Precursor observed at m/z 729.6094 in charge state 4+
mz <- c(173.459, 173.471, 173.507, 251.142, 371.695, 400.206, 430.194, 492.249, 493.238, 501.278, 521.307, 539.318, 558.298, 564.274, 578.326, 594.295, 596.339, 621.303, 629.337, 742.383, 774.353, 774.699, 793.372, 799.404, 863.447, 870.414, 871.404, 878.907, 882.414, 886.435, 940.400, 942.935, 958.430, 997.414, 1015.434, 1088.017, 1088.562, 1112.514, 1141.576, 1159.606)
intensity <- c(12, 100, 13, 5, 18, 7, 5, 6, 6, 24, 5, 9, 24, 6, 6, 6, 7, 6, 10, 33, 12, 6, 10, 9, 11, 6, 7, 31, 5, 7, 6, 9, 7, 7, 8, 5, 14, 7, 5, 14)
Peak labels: 742.38 y8; 878.91 y19(2+); 558.30 y6; 501.28 y5; 371.70 y8(2+); 1159.61 b14; 1088.56 b13; 629.34 y7; 942.94 y21(2+); 539.32 b6; 799.40 y9; 596.34 b7; 886.44 y10; 400.21 y9(2+); 493.24 PP[Oxidation]GPAG internal; 578.33 b7-H2O; 430.19 DKGE internal; 521.31 b6-H2O; 251.14 y5(2+)
Sequence: GLTGPIGPP[Oxidation]GPAGAP[Oxidation]GDKGETGP[Oxidation]SGP[Oxidation]AGPTGAR
Conf.: long shot, 35%

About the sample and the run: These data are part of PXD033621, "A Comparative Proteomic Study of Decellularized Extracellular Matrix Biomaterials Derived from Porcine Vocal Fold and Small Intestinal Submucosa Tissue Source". Sample: Sus scrofa. The sample: material: small intestinal submucosa; treatment: decellularized (commercial). Peptides were produced with trypsin as the protease. The mass spectrometer was Orbitrap Fusion.